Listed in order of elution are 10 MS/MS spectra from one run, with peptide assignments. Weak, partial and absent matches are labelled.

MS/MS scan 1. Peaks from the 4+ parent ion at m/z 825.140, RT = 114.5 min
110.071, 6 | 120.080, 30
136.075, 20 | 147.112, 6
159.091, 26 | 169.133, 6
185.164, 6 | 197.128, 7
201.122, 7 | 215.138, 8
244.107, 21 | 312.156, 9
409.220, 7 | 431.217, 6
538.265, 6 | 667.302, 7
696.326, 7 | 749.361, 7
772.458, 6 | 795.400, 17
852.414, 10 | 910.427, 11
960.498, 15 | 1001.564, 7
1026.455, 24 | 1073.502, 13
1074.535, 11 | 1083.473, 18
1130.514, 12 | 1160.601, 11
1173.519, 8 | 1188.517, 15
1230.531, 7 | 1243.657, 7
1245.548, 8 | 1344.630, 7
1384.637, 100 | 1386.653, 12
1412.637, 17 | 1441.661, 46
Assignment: TIH[Carbamidomethyl]EGTGAGSDFLGWVDLPVDYDKEEFSR, probability 25% or TIHEGTGAGSDFLGWVD[Carbamidomethyl]LPVDYDKEEFSR, probability 5%
Positional isomers that this scan does not fully resolve.
Peak annotations, taking the likeliest candidate:
mz,ion
110.071,imm. H
120.080,imm. F
136.075,imm. Y
159.091,imm. W
197.128,b2-H2O
215.138,b2
244.107,internal-GW
312.156,internal-PVD
409.220,b3
538.265,b4
667.302,y5
696.326,b6
749.361,y12++
795.400,y6
910.427,y7
1073.502,y8
1083.473,b11
1188.517,y9
1230.531,b12
1384.637,y11

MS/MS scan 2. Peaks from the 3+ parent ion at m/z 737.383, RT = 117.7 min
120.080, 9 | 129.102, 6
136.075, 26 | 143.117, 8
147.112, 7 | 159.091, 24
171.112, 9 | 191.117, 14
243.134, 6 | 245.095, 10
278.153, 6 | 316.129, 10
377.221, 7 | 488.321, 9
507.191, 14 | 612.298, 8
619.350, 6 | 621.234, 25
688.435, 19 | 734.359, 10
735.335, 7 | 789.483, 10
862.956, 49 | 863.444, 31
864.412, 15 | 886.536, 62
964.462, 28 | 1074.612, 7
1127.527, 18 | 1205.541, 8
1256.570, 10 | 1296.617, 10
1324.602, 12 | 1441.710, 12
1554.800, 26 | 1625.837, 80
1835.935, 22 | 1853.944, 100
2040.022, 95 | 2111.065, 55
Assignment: VAWEVALESESTPTSLVLTR and a sodium ion in place of a proton (+21.982 Da), position not fixed by the fragments, probability 90%
From protein: Transketolase (tkt, P66962)
Species: Staphylococcus aureus
Peak annotations:
mz,ion
143.117,a2
159.091,imm. W
171.112,b2
243.134,internal-LE
316.129,internal-WE
488.321,y4
688.435,y6
789.483,y7
862.956,y16++
886.536,y8
1074.612,y10
1205.541,b11-H2O
1324.602,b12
1441.710,y13
1554.800,y14
1625.837,y15
1835.935,y17-H2O
1853.944,y17
2040.022,y18
2111.065,y19

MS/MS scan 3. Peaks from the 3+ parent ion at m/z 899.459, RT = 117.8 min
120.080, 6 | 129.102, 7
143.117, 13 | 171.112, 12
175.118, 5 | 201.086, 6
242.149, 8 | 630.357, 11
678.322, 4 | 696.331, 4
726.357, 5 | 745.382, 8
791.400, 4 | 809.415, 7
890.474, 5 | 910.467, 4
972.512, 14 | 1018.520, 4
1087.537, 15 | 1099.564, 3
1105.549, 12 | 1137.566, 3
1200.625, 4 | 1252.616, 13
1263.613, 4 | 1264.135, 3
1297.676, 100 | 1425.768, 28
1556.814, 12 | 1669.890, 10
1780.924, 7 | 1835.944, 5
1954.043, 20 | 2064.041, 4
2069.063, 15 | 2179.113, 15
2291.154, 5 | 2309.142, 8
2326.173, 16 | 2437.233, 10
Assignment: GLAEEQN[Deamidated]GVQLMKPIDNLDNLLDR, probability 98%
Theoretical neutral mass: 2695.3487 Da
Bond coverage: 15 of 23
From protein: Fructose-bisphosphate aldolase class 1 (fda, A0A0D3QAU1)
Species: Staphylococcus aureus
Order not shown by the fragments: G1-L2, E5-Q6, G8-Q10, N17-L18, N20-D23
Peak annotations:
mz,ion
143.117,a2
171.112,b2
175.118,y1
201.086,internal-AE
242.149,b3
630.357,y5
745.382,y6
890.474,y15-H2O++
972.512,y8
1087.537,y9
1200.625,y10
1252.616,b23-H2O++
1263.613,y22++
1297.676,y11
1425.768,y12
1556.814,y13
1669.890,y14
1780.924,y15-NH3
1954.043,y17
2069.063,y18
2179.113,y19-H2O
2309.142,y20-NH3
2326.173,y20

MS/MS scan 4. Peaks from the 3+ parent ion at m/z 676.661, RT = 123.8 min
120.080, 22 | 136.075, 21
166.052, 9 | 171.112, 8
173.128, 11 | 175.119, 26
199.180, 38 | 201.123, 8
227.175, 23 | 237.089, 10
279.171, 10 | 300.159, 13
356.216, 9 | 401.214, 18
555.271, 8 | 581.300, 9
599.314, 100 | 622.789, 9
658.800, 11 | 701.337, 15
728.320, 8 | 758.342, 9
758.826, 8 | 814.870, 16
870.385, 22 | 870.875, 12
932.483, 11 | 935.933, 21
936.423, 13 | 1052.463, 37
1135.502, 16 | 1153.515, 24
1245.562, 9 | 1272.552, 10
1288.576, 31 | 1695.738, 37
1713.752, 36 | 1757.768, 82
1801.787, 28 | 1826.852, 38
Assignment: ILELMEAVDTYIPTPER and a calcium ion in place of two protons (+37.947 Da), position not fixed by the fragments, probability 40%
Peak annotations:
mz,ion
136.075,imm. Y
171.112,internal-AV
175.119,y1
199.180,a2
227.175,b2
300.159,y5++
356.216,b3
401.214,y3
581.300,y5-H2O
599.314,y5
1052.463,b9
1135.502,b10-H2O
1153.515,b10
1801.787,y15

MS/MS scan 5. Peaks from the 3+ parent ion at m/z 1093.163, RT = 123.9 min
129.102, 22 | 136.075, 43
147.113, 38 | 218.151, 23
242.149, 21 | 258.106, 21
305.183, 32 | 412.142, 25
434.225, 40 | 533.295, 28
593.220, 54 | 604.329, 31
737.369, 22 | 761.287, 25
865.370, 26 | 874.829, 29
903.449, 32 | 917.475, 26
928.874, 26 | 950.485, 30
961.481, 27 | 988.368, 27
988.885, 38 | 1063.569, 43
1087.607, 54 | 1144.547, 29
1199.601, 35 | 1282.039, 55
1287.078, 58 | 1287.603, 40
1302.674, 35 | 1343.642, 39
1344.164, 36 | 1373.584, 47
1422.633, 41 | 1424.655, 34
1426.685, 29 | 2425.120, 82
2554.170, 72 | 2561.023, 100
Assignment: GDEQYIFGDC[Carbamidomethyl]AINPELDSQGLAEIAVESAK plus a potassium ion in place of a proton (+37.956 Da), site not determined, probability 40%
Peak annotations:
mz,ion
129.102,y1-H2O
136.075,imm. Y
147.113,y1
218.151,y2
242.149,internal-GLA
258.106,internal-EQ
305.183,y3
412.142,b4-H2O
434.225,y4
533.295,y5
593.220,b5
604.329,y6
1087.607,y11
1302.674,y13
1424.655,y26++
2425.120,y23
2554.170,y24-H2O
2561.023,b23

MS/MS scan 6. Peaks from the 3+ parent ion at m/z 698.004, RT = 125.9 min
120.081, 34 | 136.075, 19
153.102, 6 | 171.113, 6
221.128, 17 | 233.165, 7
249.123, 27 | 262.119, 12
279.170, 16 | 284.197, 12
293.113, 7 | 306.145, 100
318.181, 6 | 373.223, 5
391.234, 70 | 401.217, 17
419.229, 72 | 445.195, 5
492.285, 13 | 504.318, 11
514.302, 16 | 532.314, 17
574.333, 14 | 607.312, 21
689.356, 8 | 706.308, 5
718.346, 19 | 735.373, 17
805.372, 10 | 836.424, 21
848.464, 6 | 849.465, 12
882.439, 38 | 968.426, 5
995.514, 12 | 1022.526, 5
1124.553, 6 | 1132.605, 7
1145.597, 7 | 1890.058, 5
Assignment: FNVSEEVYEIFQN[Deamidated]TMLK, probability 99%
Theoretical neutral mass: 2090.9871 Da
Bond coverage: 10 of 16
From protein: Transketolase (tkt, P66962)
Species: Staphylococcus aureus
Order not shown by the fragments: F1-N2, V3-E6, M15-K17
Peak annotations:
mz,ion
120.081,imm. F
136.075,imm. Y
262.119,b2
391.234,y3
445.195,internal-VSEE
492.285,y4
607.312,y5
706.308,b6
718.346,y6-NH3
735.373,y6
805.372,b7
882.439,y7
968.426,b8
995.514,y8
1124.553,y9

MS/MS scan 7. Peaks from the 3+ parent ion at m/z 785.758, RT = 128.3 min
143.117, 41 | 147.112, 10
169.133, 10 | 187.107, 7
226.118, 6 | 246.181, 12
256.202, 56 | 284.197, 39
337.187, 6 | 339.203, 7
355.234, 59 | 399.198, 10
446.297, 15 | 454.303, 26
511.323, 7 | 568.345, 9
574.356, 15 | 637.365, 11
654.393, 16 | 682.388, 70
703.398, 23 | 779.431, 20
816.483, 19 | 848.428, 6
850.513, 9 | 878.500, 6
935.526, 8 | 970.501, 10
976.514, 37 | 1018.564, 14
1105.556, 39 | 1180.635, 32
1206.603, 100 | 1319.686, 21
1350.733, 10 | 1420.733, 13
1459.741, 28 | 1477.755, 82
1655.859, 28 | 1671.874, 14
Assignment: [Carbamidomethyl]-ILAVGGNPVGTLTEC[Carbamidomethyl]LEQSIVK, probability 70%
Peak annotations:
mz,ion
143.117,a1
147.112,y1
246.181,y2
256.202,a2
284.197,b2
355.234,b3
446.297,y4
454.303,b4
511.323,b5
568.345,b6
574.356,y5
654.393,a7
682.388,b7
703.398,y6
816.483,y7
935.526,b10
976.514,y8
1018.564,b11-H2O
1105.556,y9
1206.603,y10
1319.686,y11
1420.733,y12
1459.741,y13-H2O
1477.755,y13
1655.859,y15-H2O

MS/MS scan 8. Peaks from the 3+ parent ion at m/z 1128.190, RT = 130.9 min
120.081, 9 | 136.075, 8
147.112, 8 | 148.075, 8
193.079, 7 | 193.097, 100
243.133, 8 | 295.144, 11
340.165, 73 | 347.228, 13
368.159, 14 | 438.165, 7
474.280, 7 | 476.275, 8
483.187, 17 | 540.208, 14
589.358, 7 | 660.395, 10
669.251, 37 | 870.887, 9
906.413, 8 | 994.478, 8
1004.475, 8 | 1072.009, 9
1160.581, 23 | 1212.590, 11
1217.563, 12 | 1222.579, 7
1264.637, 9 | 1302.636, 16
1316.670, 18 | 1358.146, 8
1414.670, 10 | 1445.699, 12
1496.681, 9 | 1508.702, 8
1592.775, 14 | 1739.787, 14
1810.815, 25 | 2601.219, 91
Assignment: [Carbamidomethyl]-YFDGELPAYQGPLHELDEEMEAMALETVK, probability 40%
Peak annotations:
mz,ion
120.081,imm. F
136.075,imm. Y
147.112,y1
193.097,a1
243.133,internal-EL
340.165,a2
347.228,y3
368.159,b2
476.275,y4
483.187,b3
540.208,b4
589.358,y5
660.395,y6
669.251,b5
994.478,y17++
1508.702,b13
2601.219,y23

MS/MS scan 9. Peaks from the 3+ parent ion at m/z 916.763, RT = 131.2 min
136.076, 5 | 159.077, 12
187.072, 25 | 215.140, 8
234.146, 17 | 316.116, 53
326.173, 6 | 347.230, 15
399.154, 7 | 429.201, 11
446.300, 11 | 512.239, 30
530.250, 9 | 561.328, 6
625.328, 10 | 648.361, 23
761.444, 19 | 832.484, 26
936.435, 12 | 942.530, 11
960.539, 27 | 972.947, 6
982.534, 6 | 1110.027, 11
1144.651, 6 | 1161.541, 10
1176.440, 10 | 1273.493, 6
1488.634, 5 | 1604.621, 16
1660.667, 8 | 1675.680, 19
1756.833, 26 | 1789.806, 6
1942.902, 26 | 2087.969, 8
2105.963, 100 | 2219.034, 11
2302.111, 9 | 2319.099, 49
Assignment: DAEITIYADGSDESDAIQAISDVLSK plus a sodium ion in place of a proton (+21.982 Da), site not determined, probability 90%
Peak annotations:
mz,ion
136.076,imm. Y
159.077,a2
187.072,b2
215.140,y4-NH3++
234.146,y2
316.116,b3
347.230,y3
429.201,b4
446.300,y4
512.239,b5-H2O
530.250,b5
561.328,y5
625.328,b6-H2O
648.361,y6
761.444,y7
832.484,y8
936.435,y18++
942.530,y9-H2O
960.539,y9
1110.027,y21++
1604.621,b15
1675.680,b16
1756.833,y17
1942.902,y19
2087.969,y20-H2O
2105.963,y20
2219.034,y21

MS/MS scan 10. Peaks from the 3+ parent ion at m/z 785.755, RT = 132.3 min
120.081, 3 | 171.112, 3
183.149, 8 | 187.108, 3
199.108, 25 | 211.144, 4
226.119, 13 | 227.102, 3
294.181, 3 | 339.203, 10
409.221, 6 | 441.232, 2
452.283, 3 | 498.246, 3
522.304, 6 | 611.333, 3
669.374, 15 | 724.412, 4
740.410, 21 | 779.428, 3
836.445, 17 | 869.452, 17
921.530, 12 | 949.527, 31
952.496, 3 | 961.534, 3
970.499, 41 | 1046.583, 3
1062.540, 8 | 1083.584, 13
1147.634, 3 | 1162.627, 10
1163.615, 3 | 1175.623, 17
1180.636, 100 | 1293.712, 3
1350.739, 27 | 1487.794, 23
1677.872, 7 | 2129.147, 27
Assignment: DVPQIIW[Oxidation]HGLPLTEAFLFSR, probability 70% or DVP[Oxidation]QIIWHGLPLTEAFLFSR, probability 5%
Positional isomers that this scan does not fully resolve.
Peak annotations, taking the likeliest candidate:
mz,ion
120.081,imm. F
171.112,internal-GL
183.149,internal-LP-CO
187.108,a2
211.144,internal-LP
226.119,internal-PQ
339.203,internal-PQI
409.221,y3
441.232,internal-PLTE
522.304,y4
669.374,y5
740.410,y6
836.445,y14-H2O++
869.452,y7
949.527,y16-H2O++
952.496,y8-H2O
970.499,y8
1062.540,b9
1083.584,y9
1147.634,a10
1162.627,y10-H2O
1163.615,y10-NH3
1175.623,b10
1180.636,y10
1293.712,y11
1350.739,y12
1487.794,y13

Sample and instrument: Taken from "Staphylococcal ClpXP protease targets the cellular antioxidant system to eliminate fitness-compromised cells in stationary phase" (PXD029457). Material from Staphylococcus aureus was analysed. The proteins were cleaved with trypsin. These spectra were measured on Orbitrap Fusion Lumos.